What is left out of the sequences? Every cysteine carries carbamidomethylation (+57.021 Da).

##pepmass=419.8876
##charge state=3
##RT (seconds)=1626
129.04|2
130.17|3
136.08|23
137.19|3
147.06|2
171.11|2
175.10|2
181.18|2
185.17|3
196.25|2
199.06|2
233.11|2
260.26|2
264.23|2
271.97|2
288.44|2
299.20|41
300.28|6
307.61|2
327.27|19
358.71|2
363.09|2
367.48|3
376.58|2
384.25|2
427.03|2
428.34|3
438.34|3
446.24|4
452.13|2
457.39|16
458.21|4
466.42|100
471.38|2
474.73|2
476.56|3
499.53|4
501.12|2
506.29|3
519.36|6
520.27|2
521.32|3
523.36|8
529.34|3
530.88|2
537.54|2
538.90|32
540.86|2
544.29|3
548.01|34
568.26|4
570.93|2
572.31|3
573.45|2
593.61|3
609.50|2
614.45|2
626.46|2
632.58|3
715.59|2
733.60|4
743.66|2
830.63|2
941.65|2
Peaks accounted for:
  136.08 immonium Y
  260.26 y4^2
  299.20 a2
  327.27 b2
  367.48 y6^2
  428.34 b3
  457.39 y8-18^2
  466.42 y8^2
  519.36 y4
  520.27 y4 13C
  538.90 y9-18^2
  548.01 y9^2
  626.46 b5
  632.58 y5
  715.59 y6-18
  733.60 y6
  830.63 y7
Match: YYTPTISREK (almost certain, 99%)
Mods: none
Monoisotopic mass: 1256.6401 Da
Precursor mass error: +0.7 ppm
Share of listed intensity explained: 71%
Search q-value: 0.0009
Protein's organism: Sus scrofa

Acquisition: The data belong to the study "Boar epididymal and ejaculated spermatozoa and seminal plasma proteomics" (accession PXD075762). The sample was obtained from Sus scrofa domesticus. The study characterises the proteomes of boar epididymal spermatozoa, ejaculated spermatozoa and seminal plasma to identify seminal plasma proteins bound to ejaculated sperm. Pooled samples from several boars were separated by SDS-PAGE into 20 gel bands each, and each band was analysed by nanoLC-MS/MS, in technical triplicate for the sperm samples. Conditions of this sample: strain: Pietrain; material: epididymal spermatozoa; health: mature fertile; fraction: gel band 14; extract: SDS extraction, SDS-PAGE in-gel tryptic digest. Cleavage enzyme: trypsin. Recorded with CID fragmentation (instrument: LTQ Orbitrap Velos). Expect fragment mass errors of up to 0.5 m/z.